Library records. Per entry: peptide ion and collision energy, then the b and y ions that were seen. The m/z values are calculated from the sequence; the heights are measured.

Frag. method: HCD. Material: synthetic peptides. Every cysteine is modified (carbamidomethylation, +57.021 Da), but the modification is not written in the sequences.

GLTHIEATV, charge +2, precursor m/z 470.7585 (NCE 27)
pk 110.07 3.0 <imm. H>,
pk 118.09 78.0 <y1>,
pk 171.11 7.0 <b2>,
pk 219.13 50.0 <y2>,
pk 272.16 8.0 <b3>,
pk 290.17 2.0 <y3>,
pk 326.18 4.0 <b6 2+>,
pk 361.70 2.0 <b7 2+>,
pk 409.22 14.0 <b4>,
pk 412.22 13.0 <b8 2+>,
pk 522.30 26.0 <b5>,
pk 651.35 48.0 <b6>,
pk 722.38 100.0 <b7>,
pk 770.40 5.0 <y7>,
pk 823.43 88.0 <b8>

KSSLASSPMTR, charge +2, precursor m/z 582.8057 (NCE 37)
pk 175.12 28.0 <y1>,
pk 216.13 14.0 <b2>,
pk 276.17 4.0 <y2>,
pk 303.17 4.0 <b3>,
pk 416.25 3.0 <b4>,
pk 504.26 26.0 <y4>,
pk 591.29 22.0 <y5>,
pk 678.32 62.0 <y6>,
pk 749.36 100.0 <y7>,
pk 862.45 26.0 <y8>,
pk 889.44 2.0 <b9>,
pk 949.48 56.0 <y9>,
pk 1036.51 85.0 <y10>

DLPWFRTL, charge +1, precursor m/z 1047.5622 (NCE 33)
pk 229.12 2.0 <b2>,
pk 326.17 8.0 <b3>,
pk 389.25 2.0 <y3>,
pk 512.25 2.0 <b4>,
pk 536.32 1.0 <y4>,
pk 815.42 8.0 <b6>,
pk 819.45 21.0 <y6>,
pk 932.54 100.0 <y7>

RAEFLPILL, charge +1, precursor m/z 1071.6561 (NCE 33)
pk 228.15 26.7 <b2>,
pk 245.19 26.7 <y2>,
pk 357.19 100.0 <b3>,
pk 455.32 93.3 <y4>,
pk 504.26 86.7 <b4>,
pk 617.34 100.0 <b5>,
pk 827.48 46.7 <b7>,
pk 940.56 80.0 <b8>

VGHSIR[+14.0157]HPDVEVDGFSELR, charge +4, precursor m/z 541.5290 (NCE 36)
pk 175.12 28.0 <y1>,
pk 288.20 53.0 <y2>,
pk 294.16 9.0 <b3>,
pk 326.18 5.0 <y5 2+>,
pk 338.51 3.0 <b9 3+>,
pk 381.19 3.0 <b4>,
pk 401.23 9.0 <b7 2+>,
pk 417.25 24.0 <y3>,
pk 504.28 97.0 <y4>,
pk 507.27 84.0 <b9 2+>,
pk 556.80 36.0 <b10 2+>,
pk 621.32 100.0 <b11 2+>,
pk 651.35 23.0 <y5>,
pk 664.39 11.0 <b6>,
pk 670.86 17.0 <b12 2+>,
pk 708.37 21.0 <y6>,
pk 756.88 9.0 <b14 2+>,
pk 801.45 25.0 <b7>,
pk 823.39 27.0 <y7>,
pk 1013.53 3.0 <b9>,
pk 1241.64 4.0 <b11>

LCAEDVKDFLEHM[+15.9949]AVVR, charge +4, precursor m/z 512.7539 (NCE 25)
pk 175.12 2.0 <y1>,
pk 274.12 23.0 <b2>,
pk 296.17 1.0 <y5 2+>,
pk 345.16 4.0 <b3>,
pk 364.70 6.0 <y6 2+>,
pk 373.26 2.0 <y3>,
pk 444.29 6.0 <y4>,
pk 454.24 6.0 <y11 3+>,
pk 474.20 1.0 <b4>,
pk 485.76 2.0 <y8 2+>,
pk 486.56 4.0 <b12 3+>,
pk 487.26 64.0 <y12 3+>,
pk 525.60 3.0 <y13 3+>,
pk 535.57 3.0 <b13 3+>,
pk 559.29 6.0 <y9 2+>,
pk 568.62 5.0 <y14 3+>,
pk 589.23 16.0 <b5>,
pk 591.33 6.0 <y5>,
pk 592.30 100.0 <y15 3+>,
pk 616.81 19.0 <y10 2+>,
pk 645.64 87.0 <y16 3+>,
pk 680.86 6.0 <y11 2+>,
pk 728.39 1.0 <y6>,
pk 730.39 2.0 <y12 2+>,
pk 787.90 3.0 <y13 2+>,
pk 852.42 2.0 <y14 2+>

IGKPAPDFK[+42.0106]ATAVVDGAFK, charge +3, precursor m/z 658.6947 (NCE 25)
pk 147.11 5.0 <y1>,
pk 171.11 4.0 <b2>,
pk 294.18 10.0 <y2>,
pk 299.21 19.0 <b3>,
pk 368.21 4.0 <y7 2+>,
pk 403.72 1.0 <y8 2+>,
pk 413.73 6.0 <b8 2+>,
pk 422.24 21.0 <y4>,
pk 454.25 13.0 <y9 2+>,
pk 467.30 22.0 <b5>,
pk 489.77 6.0 <y10 2+>,
pk 498.78 65.0 <b9 2+>,
pk 534.30 33.0 <b10 2+>,
pk 537.27 26.0 <y5>,
pk 574.82 13.0 <y11 2+>,
pk 584.82 19.0 <b11 2+>,
pk 620.34 16.0 <b12 2+>,
pk 636.34 72.0 <y6>,
pk 648.35 10.0 <y12 2+>,
pk 669.87 8.0 <b13 2+>,
pk 679.38 17.0 <b7>,
pk 735.40 100.0 <y7>,
pk 754.39 16.0 <y14 2+>,
pk 776.92 1.0 <b15 2+>,
pk 806.44 74.0 <y8>,
pk 826.45 25.0 <b8>,
pk 838.44 14.0 <y16 2+>,
pk 902.49 3.0 <y17 2+>,
pk 907.49 92.0 <y9>,
pk 931.00 9.0 <y18 2+>,
pk 978.53 97.0 <y10>,
pk 996.55 20.0 <b9>,
pk 1067.59 23.0 <b10>,
pk 1148.63 5.0 <y11>,
pk 1168.64 3.0 <b11>,
pk 1239.67 4.0 <b12>

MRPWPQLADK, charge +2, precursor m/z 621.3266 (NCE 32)
pk 147.11 92.0 <y1>,
pk 262.14 100.0 <y2>,
pk 288.15 74.0 <b2>,
pk 333.18 66.0 <y3>,
pk 334.67 16.0 <b5 2+>,
pk 385.20 5.0 <b3>,
pk 398.70 45.0 <b6 2+>,
pk 446.26 33.0 <y4>,
pk 455.24 19.0 <b7 2+>,
pk 477.76 10.0 <y8 2+>,
pk 490.76 7.0 <b8 2+>,
pk 548.27 3.0 <b9 2+>,
pk 555.81 5.0 <y9 2+>,
pk 571.28 82.0 <b4>,
pk 574.32 5.0 <y5>,
pk 668.33 6.0 <b5>,
pk 671.37 70.0 <y6>,
pk 796.39 91.0 <b6>,
pk 857.45 5.0 <y7>,
pk 909.48 48.0 <b7>,
pk 954.50 53.0 <y8>,
pk 980.51 59.0 <b8>,
pk 1095.54 78.0 <b9>